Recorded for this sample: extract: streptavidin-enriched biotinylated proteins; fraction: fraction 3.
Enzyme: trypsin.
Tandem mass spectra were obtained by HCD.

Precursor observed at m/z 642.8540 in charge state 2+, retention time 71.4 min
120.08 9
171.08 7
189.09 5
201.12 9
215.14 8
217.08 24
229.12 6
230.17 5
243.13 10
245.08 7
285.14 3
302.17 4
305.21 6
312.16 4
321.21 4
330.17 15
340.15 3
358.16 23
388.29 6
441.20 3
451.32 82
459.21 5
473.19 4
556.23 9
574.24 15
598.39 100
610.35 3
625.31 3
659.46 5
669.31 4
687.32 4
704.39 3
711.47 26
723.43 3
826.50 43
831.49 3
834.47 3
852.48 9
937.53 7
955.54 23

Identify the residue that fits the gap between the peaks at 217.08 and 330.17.
The distance between the peaks is 113.09, which fits the residue mass of leucine or isoleucine (L/I), 113.08.

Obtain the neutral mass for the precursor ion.
A neutral mass of 1283.693 Da follows from (m/z − 1.00728) × 2.

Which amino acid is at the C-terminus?
Lysine, i.e. K.

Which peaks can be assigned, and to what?
120.08 immonium F, 189.09 a2, 201.12 internal DI-CO, 215.14 internal IE-CO, 217.08 b2, 229.12 internal DI, 243.13 internal IE, 245.08 internal ED, 302.17 a3, 305.21 intact tag, 312.16 b3-H2O, 330.17 b3, 340.15 internal DIE-H2O, 358.16 internal DIE, 441.20 b4-H2O, 451.32 y1, 459.21 b4, 473.19 internal DIED, 556.23 b5-H2O, 574.24 b5, 598.39 y2, 669.31 b6-H2O, 687.32 b6, 711.47 y3, 826.50 y4, 937.53 y5-H2O, 955.54 y5

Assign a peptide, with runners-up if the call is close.
TDIEDLFK[+304.2071] - very strong, 99%

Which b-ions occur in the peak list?
b2, b3, b4, b5 and b6.

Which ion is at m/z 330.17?
The peak at m/z 330.17 comes from b3, that is, the first 3 residues (TDI), charge 1+.

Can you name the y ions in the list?
y1, y2, y3, y4 and y5.

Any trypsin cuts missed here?
No missed sites.